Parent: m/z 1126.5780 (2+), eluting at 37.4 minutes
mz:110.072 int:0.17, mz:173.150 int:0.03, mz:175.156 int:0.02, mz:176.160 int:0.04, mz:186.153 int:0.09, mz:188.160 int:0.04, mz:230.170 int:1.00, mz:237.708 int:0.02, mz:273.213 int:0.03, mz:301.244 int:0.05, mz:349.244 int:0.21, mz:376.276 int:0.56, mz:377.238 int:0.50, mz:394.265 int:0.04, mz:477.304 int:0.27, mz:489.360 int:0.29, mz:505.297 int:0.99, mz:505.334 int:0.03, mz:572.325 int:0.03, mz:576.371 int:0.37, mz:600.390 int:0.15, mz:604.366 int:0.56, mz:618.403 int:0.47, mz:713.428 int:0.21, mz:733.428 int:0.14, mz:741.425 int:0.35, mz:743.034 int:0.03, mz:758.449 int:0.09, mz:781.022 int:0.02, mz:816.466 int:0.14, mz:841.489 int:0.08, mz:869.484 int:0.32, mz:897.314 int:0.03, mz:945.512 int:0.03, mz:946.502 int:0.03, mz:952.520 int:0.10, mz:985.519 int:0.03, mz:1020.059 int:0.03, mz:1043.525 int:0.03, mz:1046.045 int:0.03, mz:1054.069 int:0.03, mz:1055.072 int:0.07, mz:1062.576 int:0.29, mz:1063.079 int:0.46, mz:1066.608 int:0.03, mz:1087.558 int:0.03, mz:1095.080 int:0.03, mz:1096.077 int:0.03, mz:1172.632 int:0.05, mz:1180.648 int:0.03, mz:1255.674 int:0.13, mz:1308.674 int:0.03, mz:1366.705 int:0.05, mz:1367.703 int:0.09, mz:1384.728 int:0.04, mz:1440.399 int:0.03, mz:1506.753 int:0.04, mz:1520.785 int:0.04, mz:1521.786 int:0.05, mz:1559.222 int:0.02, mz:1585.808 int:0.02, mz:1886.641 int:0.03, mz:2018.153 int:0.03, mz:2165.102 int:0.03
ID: [TMT6plex]-FQVHQM[Oxidation]LNEM[Oxidation]DELK[TMT6plex] [99%]
Mass error: +1.4 ppm
Cleavages seen: 9 of 13
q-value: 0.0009
Protein match: AMP deaminase 1 (Ampd1, Q3V1D3)
Species: Mus musculus
Measured neutral mass: 2251.141 Da
Peak annotations: 110.07 H immonium; 230.17 whole tag; 349.24 a1+; 376.28 y1+; 377.24 b1+; 477.30 a2+; 489.36 y2+; 505.30 b2+; 576.37 a3+; 600.39 y3-H2O+; 604.37 b3+; 618.40 y3+; 713.43 a4+; 733.43 y4+; 741.43 b4+; 816.47 y5-CH4SO+; 841.49 a5+; 869.48 b5+; 945.51 y6-CH4SO+; 952.52 b6-CH4SO+; 1172.63 y8-CH4SO+

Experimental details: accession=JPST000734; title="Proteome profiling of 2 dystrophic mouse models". Sample from Mus musculus. Sample details: strain: C57BL/6 background; material: tibialis anterior muscle; health: mixed: healthy and Duchenne muscular dystrophy models; multiplexed genotypes: wild type, mdx, mdx52 (3 mice each); fraction: IEF fraction 72. Digested with trypsin. Which instrument and fragmentation? Q Exactive and HCD.